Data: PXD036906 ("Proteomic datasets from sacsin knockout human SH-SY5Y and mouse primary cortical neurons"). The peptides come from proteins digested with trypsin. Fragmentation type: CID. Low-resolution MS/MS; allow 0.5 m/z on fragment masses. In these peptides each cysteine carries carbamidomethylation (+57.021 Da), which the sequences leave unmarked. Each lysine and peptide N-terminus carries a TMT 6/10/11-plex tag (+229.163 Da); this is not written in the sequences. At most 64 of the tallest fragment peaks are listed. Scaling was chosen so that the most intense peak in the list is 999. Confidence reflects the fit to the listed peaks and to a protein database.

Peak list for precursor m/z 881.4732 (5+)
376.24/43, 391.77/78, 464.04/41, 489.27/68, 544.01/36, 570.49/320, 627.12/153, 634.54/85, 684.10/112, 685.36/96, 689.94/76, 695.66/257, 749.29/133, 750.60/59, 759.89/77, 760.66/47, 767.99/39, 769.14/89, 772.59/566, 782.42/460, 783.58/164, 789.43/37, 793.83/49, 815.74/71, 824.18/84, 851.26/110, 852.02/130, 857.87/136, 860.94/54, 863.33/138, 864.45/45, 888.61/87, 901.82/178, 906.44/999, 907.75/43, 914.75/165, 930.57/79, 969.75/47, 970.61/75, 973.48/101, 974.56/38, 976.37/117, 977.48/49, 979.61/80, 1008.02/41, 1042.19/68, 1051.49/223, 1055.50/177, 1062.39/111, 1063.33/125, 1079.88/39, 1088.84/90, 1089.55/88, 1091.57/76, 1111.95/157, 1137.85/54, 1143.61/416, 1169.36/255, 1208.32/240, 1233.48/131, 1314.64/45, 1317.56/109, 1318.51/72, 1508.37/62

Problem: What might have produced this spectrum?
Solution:
* AYGLDNIPEDLRDPFYIDQYEQEHIKPPVIK (firm)

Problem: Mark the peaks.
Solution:
782.42: y5
1143.61: y24+++
570.49: y6++ or y3-H2O
695.66: y8++
1169.36: b18++
901.82: y18+++
1055.50: b8-H2O or b16++
783.58: y5 isotope
1111.95: b17++
627.12: y7++
863.33: b6
749.29: b5
1233.48: b19++
976.37: b7
851.26: b13++
1317.56: b10
973.48: b15++
685.36: y4
1088.84: b25+++
888.61: y11++
824.18: y10++
391.77: y5++
1091.57: y14++
1318.51: b10 isotope
489.27: y2
793.83: b12++
977.48: b7 isotope
1314.64: b20++
864.45: b6 isotope
376.24: y1
464.04: b2

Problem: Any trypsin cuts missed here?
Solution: 1, located after R12.

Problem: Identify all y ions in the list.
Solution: y1, y2, y4, y5, y7, y8, y10, y11, y14, y18 and y24.